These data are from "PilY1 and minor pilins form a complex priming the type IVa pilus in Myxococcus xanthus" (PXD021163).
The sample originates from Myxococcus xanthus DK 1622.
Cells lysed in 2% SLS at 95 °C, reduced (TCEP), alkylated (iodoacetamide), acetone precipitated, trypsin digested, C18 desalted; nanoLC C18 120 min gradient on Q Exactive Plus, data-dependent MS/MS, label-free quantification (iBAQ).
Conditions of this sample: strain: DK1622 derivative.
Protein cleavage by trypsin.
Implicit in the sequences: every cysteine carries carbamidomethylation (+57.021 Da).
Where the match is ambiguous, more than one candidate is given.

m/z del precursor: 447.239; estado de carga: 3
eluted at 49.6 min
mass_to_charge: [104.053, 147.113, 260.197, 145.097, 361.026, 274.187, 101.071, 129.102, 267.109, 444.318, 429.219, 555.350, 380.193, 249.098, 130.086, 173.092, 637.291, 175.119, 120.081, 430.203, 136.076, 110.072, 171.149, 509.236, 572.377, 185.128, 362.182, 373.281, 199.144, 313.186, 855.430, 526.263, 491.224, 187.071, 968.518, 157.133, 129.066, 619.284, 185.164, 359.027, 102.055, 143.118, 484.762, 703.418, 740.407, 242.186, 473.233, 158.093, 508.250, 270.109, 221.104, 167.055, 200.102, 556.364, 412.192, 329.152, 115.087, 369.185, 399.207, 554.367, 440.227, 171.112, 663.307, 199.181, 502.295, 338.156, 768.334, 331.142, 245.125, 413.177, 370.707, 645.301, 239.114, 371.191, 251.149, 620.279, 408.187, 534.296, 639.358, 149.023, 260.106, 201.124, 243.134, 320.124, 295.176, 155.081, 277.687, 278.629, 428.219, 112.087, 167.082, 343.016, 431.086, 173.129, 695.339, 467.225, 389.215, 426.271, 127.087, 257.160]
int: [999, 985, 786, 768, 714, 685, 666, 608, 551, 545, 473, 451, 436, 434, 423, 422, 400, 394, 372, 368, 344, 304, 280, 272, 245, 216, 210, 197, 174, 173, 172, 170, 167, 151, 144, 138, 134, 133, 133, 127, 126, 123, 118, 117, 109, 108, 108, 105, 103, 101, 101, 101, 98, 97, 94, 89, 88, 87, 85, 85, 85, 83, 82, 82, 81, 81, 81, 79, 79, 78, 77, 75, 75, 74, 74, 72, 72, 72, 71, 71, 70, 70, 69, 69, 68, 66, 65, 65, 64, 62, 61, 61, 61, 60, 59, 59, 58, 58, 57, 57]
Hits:
* EHLEQMQALLK (almost certain, 99%)
Modifications: none
Molecular formula: C58H98N16O18S
Calculated mass: 1338.6966 Da
Bond coverage: 9 of 10
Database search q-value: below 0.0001
Precursor neutral mass: 1338.695 Da
What each peak is: 147.113 -> y1 +K | 260.197 -> y2 +L | 373.281 -> y3 +L | 444.318 -> y4 +A | 572.377 -> y5 +Q | 703.418 -> y6 +M | 267.109 -> b2 +EH | 380.193 -> b3 +L | 509.236 -> b4 +E | 637.291 -> b5 +Q | 768.334 -> b6 +M | 129.102 -> y1-H2O | 130.086 -> y1-NH3 | 242.186 -> y2-H2O | 555.350 -> y5-NH3 | 249.098 -> b2-H2O | 362.182 -> b3-H2O | 491.224 -> b4-H2O | 619.284 -> b5-H2O | 102.055 -> a1 | 239.114 -> a2 | 313.186 -> int. QAL | 331.142 -> int. MQA | 371.191 -> int. LEQ | 426.271 -> int. QALL | 508.250 -> int. HLEQ | 101.071 -> imm(Q) | 104.053 -> imm(M) | 110.072 -> imm(H)
Likely also present: TAVVLDTHLDVR (3+), giving 173.092 -> b2 | 175.119 -> y1 | 274.187 -> y2 | 389.215 -> y3 | 502.295 -> y4 | 639.358 -> y5 | 740.407 -> y6 | 855.430 -> y7 | 968.518 -> y8